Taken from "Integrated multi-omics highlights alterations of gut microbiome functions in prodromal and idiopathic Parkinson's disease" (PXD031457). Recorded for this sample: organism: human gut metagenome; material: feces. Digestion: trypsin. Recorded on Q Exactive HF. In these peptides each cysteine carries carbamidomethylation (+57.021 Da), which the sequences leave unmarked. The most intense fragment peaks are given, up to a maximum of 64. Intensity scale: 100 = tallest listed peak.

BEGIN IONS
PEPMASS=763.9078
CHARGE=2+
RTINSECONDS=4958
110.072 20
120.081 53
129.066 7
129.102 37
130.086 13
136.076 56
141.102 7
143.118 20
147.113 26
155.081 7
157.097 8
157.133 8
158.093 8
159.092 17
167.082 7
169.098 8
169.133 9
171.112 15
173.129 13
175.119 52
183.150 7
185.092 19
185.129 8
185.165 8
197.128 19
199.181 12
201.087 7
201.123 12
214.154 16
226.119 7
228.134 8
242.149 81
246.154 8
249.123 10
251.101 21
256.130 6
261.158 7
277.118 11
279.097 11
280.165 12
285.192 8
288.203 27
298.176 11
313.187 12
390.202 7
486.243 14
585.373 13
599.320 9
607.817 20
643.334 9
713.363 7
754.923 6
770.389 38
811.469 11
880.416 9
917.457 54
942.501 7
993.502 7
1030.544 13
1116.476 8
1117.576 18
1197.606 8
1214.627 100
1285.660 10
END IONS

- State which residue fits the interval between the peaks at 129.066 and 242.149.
  A residue mass of 113.084, that of leucine or isoleucine (L/I), matches the observed gap of 113.083.

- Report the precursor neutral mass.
  1525.801 Da, which is the difference m/z − 1.00728 multiplied by 2.

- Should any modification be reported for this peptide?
  Nope.

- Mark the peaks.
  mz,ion
175.119,y1
486.243,y4
599.320,y5
713.363,y6
770.389,y7
917.457,y8
1030.544,y9
1117.576,y10
1214.627,y11
607.817,y11 2+
1285.660,y12
643.334,y12 2+
129.066,b2
242.149,b3
313.187,b4
158.093,y1-NH3
214.154,a3
285.192,a4
141.102,int AP-CO
157.097,int PS-CO
157.133,int AI-CO
167.082,int PS-H2O
169.098,int AP
173.129,int SI-CO
185.092,int PS
185.129,int AI
201.123,int SI
228.134,int NI
256.130,int APS
261.158,int IF
280.165,int PSI-H2O
298.176,int PSI
110.072,Imm-H
120.081,Imm-F

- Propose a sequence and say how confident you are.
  {"GAIAPSIFGNISSHR": "99%"}